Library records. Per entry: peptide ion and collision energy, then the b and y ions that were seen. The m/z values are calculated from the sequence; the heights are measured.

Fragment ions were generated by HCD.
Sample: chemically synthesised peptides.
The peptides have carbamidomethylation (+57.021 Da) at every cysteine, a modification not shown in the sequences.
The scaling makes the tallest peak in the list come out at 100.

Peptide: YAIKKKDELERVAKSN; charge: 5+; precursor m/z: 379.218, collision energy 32
    mz:337.70 ab:100 <y6++>
    mz:235.11 ab:45 <b2>
    mz:402.22 ab:40 <y7++>
    mz:515.63 ab:30 <y13+++>
    mz:545.32 ab:20 <b9++>
    mz:472.93 ab:15 <y12+++>
    mz:644.85 ab:15 <y11++>
    mz:674.39 ab:15 <y6>
    mz:424.26 ab:10 <b7++>
    mz:458.76 ab:10 <y8++>
    mz:488.78 ab:10 <b8++>
    mz:553.32 ab:10 <y14+++>
    mz:580.80 ab:10 <y10++>
    mz:708.89 ab:10 <y12++>
    mz:803.44 ab:10 <y7>
    mz:587.34 ab:5 <b15+++>

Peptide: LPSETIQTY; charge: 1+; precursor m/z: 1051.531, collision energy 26
    mz:769.41 ab:100 <b7>
    mz:641.35 ab:92 <b6>
    mz:528.27 ab:80 <b5>
    mz:870.46 ab:49 <b8>
    mz:938.45 ab:24 <y8>
    mz:427.22 ab:21 <b4>
    mz:411.19 ab:16 <y3>
    mz:211.14 ab:6 <b2>
    mz:625.32 ab:5 <y5>
    mz:182.08 ab:4 <y1>
    mz:298.18 ab:3 <b3>
    mz:524.27 ab:3 <y4>
    mz:754.36 ab:3 <y6>
    mz:283.13 ab:2 <y2>
    mz:841.39 ab:2 <y7>

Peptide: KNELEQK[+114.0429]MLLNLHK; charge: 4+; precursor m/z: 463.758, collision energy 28
    mz:511.30 ab:100 <y4>
    mz:624.38 ab:70 <y5>
    mz:485.27 ab:64 <b4>
    mz:372.19 ab:53 <b3>
    mz:555.83 ab:47 <y8++>
    mz:614.31 ab:43 <b5>
    mz:434.76 ab:37 <y7++>
    mz:737.47 ab:32 <y6>
    mz:147.11 ab:29 <y1>
    mz:284.17 ab:29 <y2>
    mz:397.26 ab:24 <y3>
    mz:492.76 ab:23 <b7++>
    mz:558.28 ab:22 <b8++>
    mz:742.37 ab:21 <b6>
    mz:494.28 ab:20 <y11+++>
    mz:868.51 ab:18 <y7>
    mz:243.14 ab:16 <b4++>
    mz:614.82 ab:16 <b9++>
    mz:619.86 ab:16 <y9++>
    mz:312.70 ab:12 <y5++>
    mz:369.24 ab:12 <y6++>
    mz:684.38 ab:10 <y10++>
    mz:256.15 ab:9 <y4++>
    mz:537.30 ab:9 <y12+++>
    mz:728.38 ab:8 <b11++>
    mz:740.92 ab:8 <y11++>
    mz:805.44 ab:6 <y12++>
    mz:569.31 ab:5 <b13+++>
    mz:307.66 ab:4 <b5++>

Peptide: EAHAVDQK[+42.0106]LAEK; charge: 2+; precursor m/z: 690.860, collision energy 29
    mz:590.82 ab:100 <y10++>
    mz:1043.57 ab:59 <y9>
    mz:972.54 ab:51 <y8>
    mz:338.15 ab:49 <b3>
    mz:873.47 ab:37 <y7>
    mz:409.18 ab:27 <b4>
    mz:147.11 ab:21 <y1>
    mz:626.34 ab:21 <y11++>
    mz:347.19 ab:19 <y3>
    mz:758.44 ab:15 <y6>
    mz:921.44 ab:13 <b8>
    mz:276.16 ab:12 <y2>
    mz:460.28 ab:12 <y4>
    mz:508.25 ab:12 <b5>
    mz:1034.53 ab:12 <b9>
    mz:461.22 ab:10 <b8++>
    mz:623.28 ab:8 <b6>
    mz:1105.56 ab:6 <b10>
    mz:1234.61 ab:6 <b11>
    mz:630.38 ab:5 <y5>
    mz:1180.63 ab:5 <y10>
    mz:517.77 ab:2 <b9++>
    mz:751.34 ab:2 <b7>